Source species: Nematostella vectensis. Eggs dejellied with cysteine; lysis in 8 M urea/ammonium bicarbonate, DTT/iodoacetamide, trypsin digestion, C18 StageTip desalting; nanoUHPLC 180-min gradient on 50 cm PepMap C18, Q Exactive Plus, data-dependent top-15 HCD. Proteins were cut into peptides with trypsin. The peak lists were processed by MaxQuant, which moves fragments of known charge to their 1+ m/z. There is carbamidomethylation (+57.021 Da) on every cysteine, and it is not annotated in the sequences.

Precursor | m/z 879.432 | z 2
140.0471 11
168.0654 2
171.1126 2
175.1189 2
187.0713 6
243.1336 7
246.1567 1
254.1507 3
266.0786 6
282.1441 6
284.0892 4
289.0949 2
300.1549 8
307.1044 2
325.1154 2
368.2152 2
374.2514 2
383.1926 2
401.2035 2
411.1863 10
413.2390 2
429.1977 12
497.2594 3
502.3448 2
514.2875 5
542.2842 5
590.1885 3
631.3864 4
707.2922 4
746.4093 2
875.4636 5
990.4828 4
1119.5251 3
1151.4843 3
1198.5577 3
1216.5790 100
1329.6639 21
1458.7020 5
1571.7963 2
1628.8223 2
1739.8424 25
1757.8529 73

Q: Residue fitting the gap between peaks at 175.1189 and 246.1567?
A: Observed difference: 71.0378. Matching residue: alanine (A). Residue mass: 71.0371.

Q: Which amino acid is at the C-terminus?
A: R, that is, arginine.

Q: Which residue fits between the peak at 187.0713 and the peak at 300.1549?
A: The residue mass of leucine or isoleucine (L/I) is 113.0841, which matches the gap of 113.0836.

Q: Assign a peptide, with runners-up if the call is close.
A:
1) EGLELPEDEDEKKAR - secure, 99%

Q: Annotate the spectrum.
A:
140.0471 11 n/a
168.0654 2 n/a
171.1126 2 GL internal
175.1189 2 y1+
187.0713 6 b2+
243.1336 7 LE internal
246.1567 1 y2+
254.1507 3 n/a
266.0786 6 n/a
282.1441 6 b3-H2O+
284.0892 4 n/a
289.0949 2 n/a
300.1549 8 b3+
307.1044 2 n/a
325.1154 2 n/a
368.2152 2 n/a
374.2514 2 y3+
383.1926 2 n/a
401.2035 2 a4+
411.1863 10 b4-H2O+
413.2390 2 GLEL internal
429.1977 12 b4+
497.2594 3 n/a
502.3448 2 y4+
514.2875 5 a5+
542.2842 5 b5+
590.1885 3 n/a
631.3864 4 y5+
707.2922 4 n/a
746.4093 2 y6+
875.4636 5 y7+
990.4828 4 y8+
1119.5251 3 y9+
1151.4843 3 n/a
1198.5577 3 y10-H2O+
1216.5790 100 y10+
1329.6639 21 y11+
1458.7020 5 y12+
1571.7963 2 y13+
1628.8223 2 y14+
1739.8424 25 n/a
1757.8529 73 p+

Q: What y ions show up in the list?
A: y1, y2, y3, y4, y5, y6, y7, y8, y9, y10, y11, y12, y13 and y14.

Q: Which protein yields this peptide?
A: Histidine kinase/HSP90-like ATPase domain-containing protein (NEMVEDRAFT_v1g178640, A7RJ66), residues 541 to 555 (shared; other genes: 1).

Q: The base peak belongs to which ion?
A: The signal at m/z 1216.5790 is annotated y10+: the last 10 residues (PEDEDEKKAR), charge 1+.

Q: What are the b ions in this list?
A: b2, b3, b4 and b5.